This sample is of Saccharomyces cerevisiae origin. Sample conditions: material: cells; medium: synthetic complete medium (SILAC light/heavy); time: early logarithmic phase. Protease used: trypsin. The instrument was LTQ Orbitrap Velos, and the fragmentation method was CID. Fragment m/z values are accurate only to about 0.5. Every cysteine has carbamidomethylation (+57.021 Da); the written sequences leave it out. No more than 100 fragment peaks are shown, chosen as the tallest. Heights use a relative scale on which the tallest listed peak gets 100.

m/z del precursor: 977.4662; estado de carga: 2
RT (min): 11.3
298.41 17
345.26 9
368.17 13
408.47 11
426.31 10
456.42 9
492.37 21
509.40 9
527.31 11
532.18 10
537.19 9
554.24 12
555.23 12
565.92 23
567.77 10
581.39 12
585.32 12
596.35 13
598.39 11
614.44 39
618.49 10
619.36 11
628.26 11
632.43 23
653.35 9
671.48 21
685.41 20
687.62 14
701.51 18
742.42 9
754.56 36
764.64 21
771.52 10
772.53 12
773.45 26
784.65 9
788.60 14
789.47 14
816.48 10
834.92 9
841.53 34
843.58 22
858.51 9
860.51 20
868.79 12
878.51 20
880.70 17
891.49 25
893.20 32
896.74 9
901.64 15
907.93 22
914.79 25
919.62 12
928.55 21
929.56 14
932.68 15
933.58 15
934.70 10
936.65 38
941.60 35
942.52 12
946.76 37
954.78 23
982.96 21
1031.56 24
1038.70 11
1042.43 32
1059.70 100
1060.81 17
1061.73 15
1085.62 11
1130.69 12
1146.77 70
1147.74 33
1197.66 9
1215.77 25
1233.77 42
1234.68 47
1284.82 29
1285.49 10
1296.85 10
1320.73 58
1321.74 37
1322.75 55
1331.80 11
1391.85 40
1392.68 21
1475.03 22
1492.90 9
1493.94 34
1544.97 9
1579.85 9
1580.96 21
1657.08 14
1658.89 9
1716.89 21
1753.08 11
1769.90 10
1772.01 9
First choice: TTTASTASSSSPSSSSQTIR(+10.01) 99%
PTMs: a heavy SILAC label on R20
Molecular formula: C69[13C]6H130N20[15N]4O36
Monoisotopic mass: 1952.9162 Da
Precursor error: +0.8 ppm
Explained intensity: 32%
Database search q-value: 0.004
Protein match: GTPase-activating protein BEM2/IPL2 (BEM2, P39960)
Measured neutral mass: 1952.918 Da
What each peak is:
1059.70 → y10
1146.77 → y11
1320.73 → y13
1322.75 → b15-H2O
1233.77 → y12
1391.85 → y14
614.44 → y5
1321.74 → y13 M+1
1147.74 → y11 M+1
1215.77 → y12-H2O
1392.68 → y14 M+1
701.51 → y6
1060.81 → y10 M+1
298.41 → y2
788.60 → y7
1769.90 → b19
771.52 → y7-NH3
509.40 → y4-H2O
1579.85 → y16
1492.90 → y15